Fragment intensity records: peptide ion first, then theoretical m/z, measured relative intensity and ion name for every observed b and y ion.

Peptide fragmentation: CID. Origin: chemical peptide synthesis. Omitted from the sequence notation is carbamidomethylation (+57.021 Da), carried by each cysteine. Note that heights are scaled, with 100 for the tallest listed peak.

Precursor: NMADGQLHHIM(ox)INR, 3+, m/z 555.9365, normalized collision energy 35
175.119 : 1 "y1",
246.091 : 7 "b2",
275.144 : 1 "y4(2+)",
289.162 : 1 "y2",
317.128 : 3 "b3",
331.686 : 1 "y5(2+)",
400.216 : 2 "y6(2+)",
402.246 : 1 "y3",
432.155 : 3 "b4",
434.193 : 1 "b8(2+)",
468.745 : 3 "y7(2+)",
489.176 : 1 "b5",
502.722 : 1 "b9(2+)",
525.287 : 3 "y8(2+)",
589.317 : 1 "y9(2+)",
617.827 : 21 "y10(2+)",
632.782 : 1 "b11(2+)",
662.365 : 1 "y5",
675.341 : 31 "y11(2+)",
689.324 : 1 "b12(2+)",
710.859 : 100 "y12(2+)",
730.319 : 1 "b7",
746.345 : 1 "b13(2+)",
776.380 : 2 "y13(2+)",
799.424 : 1 "y6",
867.378 : 1 "b8",
1004.437 : 1 "b9",
1049.567 : 1 "y8"

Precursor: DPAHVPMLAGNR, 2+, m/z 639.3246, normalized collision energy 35
213.087 : 1 "b2",
284.124 : 1 "b3",
289.162 : 1 "y2",
309.156 : 1 "b6(2+)",
331.176 : 1 "y6(2+)",
346.183 : 1 "y3",
374.676 : 1 "b7(2+)",
379.703 : 1 "y7(2+)",
417.220 : 2 "y4",
421.183 : 9 "b4",
429.237 : 1 "y8(2+)",
431.218 : 1 "b8(2+)",
466.737 : 1 "b9(2+)",
495.247 : 1 "b10(2+)",
497.766 : 19 "y9(2+)",
520.251 : 38 "b5",
530.305 : 1 "y5",
533.285 : 7 "y10(2+)",
552.269 : 1 "b11(2+)",
581.811 : 94 "y11(2+)",
617.304 : 1 "b6",
661.345 : 1 "y6",
748.345 : 1 "b7",
758.398 : 100 "y7",
857.466 : 21 "y8",
861.429 : 1 "b8",
932.466 : 1 "b9",
989.487 : 1 "b10",
994.525 : 4 "y9",
1065.562 : 1 "y10",
1103.530 : 1 "b11",
1162.615 : 1 "y11"

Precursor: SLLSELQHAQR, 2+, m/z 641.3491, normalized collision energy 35
175.119 : 1 "y1",
201.123 : 12 "b2",
303.178 : 14 "y2",
314.207 : 11 "b3",
320.170 : 2 "y5(2+)",
374.215 : 31 "y3",
376.712 : 4 "y6(2+)",
401.239 : 3 "b4",
441.233 : 5 "y7(2+)",
484.749 : 60 "y8(2+)",
490.264 : 2 "b9(2+)",
511.274 : 78 "y4",
530.282 : 13 "b5",
541.291 : 100 "y9(2+)",
554.293 : 3 "b10(2+)",
597.833 : 11 "y10(2+)",
639.332 : 1 "y5",
643.366 : 1 "b6",
752.416 : 43 "y6",
771.425 : 6 "b7",
881.459 : 25 "y7",
908.484 : 20 "b8",
968.491 : 54 "y8",
979.521 : 16 "b9",
1081.575 : 19 "y9",
1107.579 : 18 "b10",
1194.659 : 1 "y10"

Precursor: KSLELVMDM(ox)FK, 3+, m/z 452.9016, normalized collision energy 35
147.113 : 1 "y1",
165.113 : 1 "b3(2+)",
216.134 : 1 "b2",
221.112 : 1 "y3(2+)",
278.625 : 2 "y4(2+)",
286.176 : 3 "b5(2+)",
294.181 : 3 "y2",
329.218 : 1 "b3",
335.710 : 45 "b6(2+)",
344.146 : 62 "y5(2+)",
393.680 : 25 "y6(2+)",
401.231 : 15 "b7(2+)",
441.217 : 13 "y3",
458.261 : 5 "b4",
532.262 : 5 "b9(2+)",
556.244 : 35 "y4",
571.285 : 85 "y9(2+)",
571.345 : 85 "b5",
605.796 : 2 "b10(2+)",
614.801 : 1 "y10(2+)",
670.413 : 48 "b6",
687.284 : 100 "y5",
786.352 : 4 "y6",
801.454 : 1 "b7",
899.437 : 1 "y7",
916.481 : 1 "b8",
1028.479 : 1 "y8",
1063.516 : 1 "b9"

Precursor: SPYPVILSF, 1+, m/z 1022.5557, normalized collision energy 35
348.155 : 11 "b3",
366.202 : 1 "y3",
445.208 : 6 "b4",
479.286 : 4 "y4",
544.277 : 26 "b5",
578.355 : 2 "y5",
657.361 : 74 "b6",
675.408 : 76 "y6",
770.445 : 100 "b7",
838.471 : 45 "y7",
857.477 : 56 "b8",
935.524 : 5 "y8"

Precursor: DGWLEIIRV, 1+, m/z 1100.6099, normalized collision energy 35
359.135 : 1 "b3",
387.271 : 1 "y3",
472.219 : 1 "b4",
500.355 : 4 "y4",
601.262 : 3 "b5",
629.398 : 1 "y5",
714.346 : 3 "b6",
742.482 : 1 "y6",
827.430 : 1 "b7",
928.561 : 2 "y7",
983.531 : 9 "b8",
985.583 : 100 "y8"

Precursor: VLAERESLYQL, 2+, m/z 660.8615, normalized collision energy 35
213.160 : 4 "b2",
260.160 : 12 "y2",
284.197 : 1 "b3",
285.174 : 1 "b5(2+)",
393.211 : 1 "b7(2+)",
413.239 : 2 "b4",
423.224 : 21 "y3",
449.753 : 1 "b8(2+)",
519.267 : 1 "y8(2+)",
531.285 : 13 "b9(2+)",
536.308 : 5 "y4",
554.785 : 4 "y9(2+)",
569.341 : 4 "b5",
595.314 : 100 "b10(2+)",
611.327 : 2 "y10(2+)",
623.340 : 3 "y5",
698.383 : 6 "b6",
752.383 : 2 "y6",
785.415 : 10 "b7",
898.499 : 50 "b8",
908.484 : 3 "y7",
1037.526 : 3 "y8",
1061.563 : 44 "b9",
1108.563 : 10 "y9",
1189.621 : 2 "b10",
1221.647 : 1 "y10"

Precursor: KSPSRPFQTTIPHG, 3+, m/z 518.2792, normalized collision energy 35
155.579 : 1 "y3(2+)",
157.097 : 1 "b3(2+)",
212.121 : 1 "y4(2+)",
213.098 : 2 "y2",
216.134 : 3 "b2",
310.151 : 12 "y3",
313.169 : 1 "y6(2+)",
313.187 : 1 "b3",
400.219 : 1 "b4",
400.724 : 1 "b7(2+)",
423.235 : 1 "y4",
450.732 : 1 "y8(2+)",
464.754 : 1 "b8(2+)",
499.259 : 3 "y9(2+)",
515.277 : 1 "b9(2+)",
524.283 : 1 "y5",
556.320 : 1 "b5",
565.801 : 1 "b10(2+)",
577.309 : 1 "y10(2+)",
620.825 : 2 "y11(2+)",
622.343 : 15 "b11(2+)",
625.330 : 1 "y6",
653.373 : 1 "b6",
669.352 : 100 "y12(2+)",
670.870 : 15 "b12(2+)",
712.868 : 92 "y13(2+)",
739.399 : 1 "b13(2+)",
753.389 : 1 "y7",
800.441 : 1 "b7",
900.457 : 1 "y8",
928.500 : 1 "b8",
997.510 : 1 "y9",
1029.548 : 4 "b9",
1243.679 : 1 "b11"

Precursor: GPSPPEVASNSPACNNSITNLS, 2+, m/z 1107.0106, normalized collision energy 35
333.177 : 2 "y3",
434.225 : 12 "y4",
547.309 : 5 "y5",
565.262 : 11 "b6",
634.341 : 8 "y6",
664.330 : 43 "b7",
735.367 : 86 "b8",
748.384 : 9 "y7",
822.399 : 18 "b9",
862.427 : 9 "y8",
936.442 : 47 "b10",
1022.457 : 42 "y9",
1023.474 : 81 "b11",
1190.547 : 100 "y11",
1191.564 : 67 "b13",
1277.579 : 79 "y12",
1351.595 : 16 "b14",
1391.622 : 11 "y13",
1465.638 : 13 "b15",
1478.654 : 86 "y14",
1549.691 : 28 "y15",
1579.681 : 26 "b16",
1648.760 : 12 "y16",
1666.713 : 4 "b17",
1777.802 : 2 "y17",
1779.797 : 43 "b18",
1880.844 : 13 "b19"